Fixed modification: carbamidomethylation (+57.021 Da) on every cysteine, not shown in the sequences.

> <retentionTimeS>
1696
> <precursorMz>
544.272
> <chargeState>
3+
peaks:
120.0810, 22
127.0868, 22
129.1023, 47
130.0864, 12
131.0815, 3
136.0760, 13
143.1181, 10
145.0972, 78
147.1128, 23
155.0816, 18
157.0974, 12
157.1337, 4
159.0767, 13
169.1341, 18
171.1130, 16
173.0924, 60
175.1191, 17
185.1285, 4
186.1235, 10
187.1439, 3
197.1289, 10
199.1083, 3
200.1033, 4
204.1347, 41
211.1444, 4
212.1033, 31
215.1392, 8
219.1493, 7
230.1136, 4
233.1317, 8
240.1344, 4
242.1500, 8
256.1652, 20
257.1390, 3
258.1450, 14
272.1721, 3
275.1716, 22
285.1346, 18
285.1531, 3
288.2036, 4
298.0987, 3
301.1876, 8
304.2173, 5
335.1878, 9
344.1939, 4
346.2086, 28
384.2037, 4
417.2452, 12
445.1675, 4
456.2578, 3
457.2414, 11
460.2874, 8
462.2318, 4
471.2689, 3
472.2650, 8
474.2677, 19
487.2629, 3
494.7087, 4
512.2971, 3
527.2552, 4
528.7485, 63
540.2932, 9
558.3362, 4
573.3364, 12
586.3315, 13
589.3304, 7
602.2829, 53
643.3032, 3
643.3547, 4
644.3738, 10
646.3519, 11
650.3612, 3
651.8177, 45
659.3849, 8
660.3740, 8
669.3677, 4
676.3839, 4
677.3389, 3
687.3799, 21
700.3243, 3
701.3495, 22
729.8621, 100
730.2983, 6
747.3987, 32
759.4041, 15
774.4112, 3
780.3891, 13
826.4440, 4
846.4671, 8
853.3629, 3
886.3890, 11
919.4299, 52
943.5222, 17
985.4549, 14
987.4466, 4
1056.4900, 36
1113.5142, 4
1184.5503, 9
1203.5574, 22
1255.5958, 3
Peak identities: immonium F 120.0810; y1-H2O 129.1023; y1-NH3 130.0864; TG-CO internal 131.0815; AV-CO internal 143.1181; a2 145.0972; y1 147.1128; b2-H2O 155.0816; GV internal 157.0974; TG internal 159.0767; AV internal 171.1130; b2 173.0924; y2-H2O 186.1235; QA internal 200.1033; y2 204.1347; b3-H2O 212.1033; b3 230.1136; GVV internal 256.1652; FH-CO internal 257.1390; y3-NH3 258.1450; y3 275.1716; FH internal 285.1346; HC internal 298.0987; y4 346.2086; VFH internal 384.2037; FHC internal 445.1675; y5-NH3 457.2414; y5 474.2677; y10^2+ 528.7485; y6 573.3364; y11^2+ 602.2829; b12^2+ 643.3032; y7 644.3738; y12^2+ 651.8177; y13^2+ 701.3495; y14^2+ 729.8621; y8 759.4041; y15^2+ 780.3891; y9 919.4299; y10 1056.4900; y11 1203.5574
Peptide call: ATGVVFHCDAVQAAGK (99%)
Mods: only the fixed ones; Calculated monoisotopic mass: 1629.7933 Da; Intensity explained: 69%; Bonds covered: 15 of 15; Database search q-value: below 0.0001; From protein: Cysteine desulfurase IscS (iscS, Q0K3Y3); Taxon: Cupriavidus necator; Measured neutral mass: 1629.794 Da

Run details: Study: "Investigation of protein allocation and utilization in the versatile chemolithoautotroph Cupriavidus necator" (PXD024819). Sample origin: Cupriavidus necator H16. The sample: strain: H16 (DSM 428); genome: GCA_000009285.2; material: whole cells; setting: chemostat steady state; medium: minimal medium, ammonium limitation (fructose carbon source); dilution rate: 0.25 per hour. Protein digestion was performed with trypsin. How were the spectra acquired? On Q Exactive HF, using HCD.